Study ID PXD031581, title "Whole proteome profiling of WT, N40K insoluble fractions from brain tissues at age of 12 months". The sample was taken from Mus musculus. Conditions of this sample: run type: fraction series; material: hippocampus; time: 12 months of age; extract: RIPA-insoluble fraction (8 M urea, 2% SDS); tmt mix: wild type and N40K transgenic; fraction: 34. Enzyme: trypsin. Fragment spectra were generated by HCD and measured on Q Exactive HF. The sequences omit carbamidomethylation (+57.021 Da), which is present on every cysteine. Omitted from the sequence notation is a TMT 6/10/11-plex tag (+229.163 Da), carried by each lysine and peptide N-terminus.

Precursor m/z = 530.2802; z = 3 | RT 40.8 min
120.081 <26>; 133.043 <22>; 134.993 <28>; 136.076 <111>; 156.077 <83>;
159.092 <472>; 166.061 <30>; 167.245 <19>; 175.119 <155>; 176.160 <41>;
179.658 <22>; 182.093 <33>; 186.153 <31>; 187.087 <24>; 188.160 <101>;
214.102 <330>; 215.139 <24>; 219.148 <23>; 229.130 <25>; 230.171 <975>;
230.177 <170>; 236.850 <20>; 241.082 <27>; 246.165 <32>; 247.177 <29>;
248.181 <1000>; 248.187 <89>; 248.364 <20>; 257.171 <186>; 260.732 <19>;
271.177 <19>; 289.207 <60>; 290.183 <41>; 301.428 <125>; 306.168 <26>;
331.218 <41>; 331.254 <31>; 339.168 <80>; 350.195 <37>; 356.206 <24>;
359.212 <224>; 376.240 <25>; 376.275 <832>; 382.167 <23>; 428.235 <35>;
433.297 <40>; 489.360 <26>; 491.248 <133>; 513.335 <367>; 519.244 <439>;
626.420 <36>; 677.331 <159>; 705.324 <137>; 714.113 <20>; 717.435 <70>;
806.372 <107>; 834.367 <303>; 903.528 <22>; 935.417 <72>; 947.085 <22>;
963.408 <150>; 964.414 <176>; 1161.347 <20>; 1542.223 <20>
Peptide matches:
- ECWEELHK, probability 99%
Chemical formula: C65[13C]8H111N15[15N]2O20S | Mass error: +4.2 ppm | Intensity explained: 60% | Bond coverage: 7 of 7 | From protein: Calcium homeostasis modulator protein 5 (Calhm5, Q8R100) | Neutral mass: 1587.819 Da | Order not shown by the fragments: none
Matched peaks: intact tag (230.171), y1 (376.275), imm(W) (159.092), b2 (519.244), y2 (513.335), b4 (834.367), b1 (359.212), y2(2+) (257.171), b5 iso1 (964.414), a3 (677.331), b5 (963.408), b3 (705.324), a2 (491.248), a4 (806.372), a5 (935.417), a1 (331.218), y3 (626.420), imm(C(cam)) (133.043)